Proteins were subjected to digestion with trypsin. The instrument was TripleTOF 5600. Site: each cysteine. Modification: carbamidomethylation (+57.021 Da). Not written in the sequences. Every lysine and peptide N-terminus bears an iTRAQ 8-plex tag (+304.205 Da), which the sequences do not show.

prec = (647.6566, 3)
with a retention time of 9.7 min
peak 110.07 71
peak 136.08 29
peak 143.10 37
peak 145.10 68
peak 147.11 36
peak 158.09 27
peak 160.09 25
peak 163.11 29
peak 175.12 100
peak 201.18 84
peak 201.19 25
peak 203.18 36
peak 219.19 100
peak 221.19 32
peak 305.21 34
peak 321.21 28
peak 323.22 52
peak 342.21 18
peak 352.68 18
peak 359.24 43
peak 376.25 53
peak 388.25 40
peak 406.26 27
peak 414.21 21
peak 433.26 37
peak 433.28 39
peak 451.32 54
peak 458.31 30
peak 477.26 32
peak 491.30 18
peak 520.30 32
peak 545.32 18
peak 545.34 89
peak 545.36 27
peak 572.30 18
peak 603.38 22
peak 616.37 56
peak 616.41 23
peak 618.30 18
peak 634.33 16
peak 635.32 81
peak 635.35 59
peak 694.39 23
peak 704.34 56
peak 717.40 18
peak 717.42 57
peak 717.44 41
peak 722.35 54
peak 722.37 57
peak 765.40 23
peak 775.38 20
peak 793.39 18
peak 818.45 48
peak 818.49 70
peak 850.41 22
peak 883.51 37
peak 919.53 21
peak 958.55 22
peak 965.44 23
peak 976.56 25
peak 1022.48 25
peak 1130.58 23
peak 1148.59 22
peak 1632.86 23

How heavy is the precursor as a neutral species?
From (m/z − 1.00728) × 3 we get 1939.948 Da.

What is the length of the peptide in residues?
Length: 17 residues.

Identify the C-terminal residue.
Arginine, R.

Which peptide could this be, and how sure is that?
TNDSAGDGTTTASVLAR
Confidence in the match: 99%

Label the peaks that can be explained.
y1 175.12; y5 545.34; b3 635.32; y8 818.49; y7 717.42; b4 722.37; y6 616.37; b4-H2O 704.34; y3 359.24; intact tag 305.21; b2 520.30; y4 458.31; b1 406.26; y1-NH3 158.09; y10 976.56; b8 1022.48; a5 765.40; y12-H2O 1130.58; b7 965.44; b6 850.41; y10-H2O 958.55; y12 1148.59; y9 919.53; b5-H2O 775.38; b5 793.39; y3-NH3 342.21; b3-NH3 618.30

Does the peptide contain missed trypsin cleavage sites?
The peptide contains none.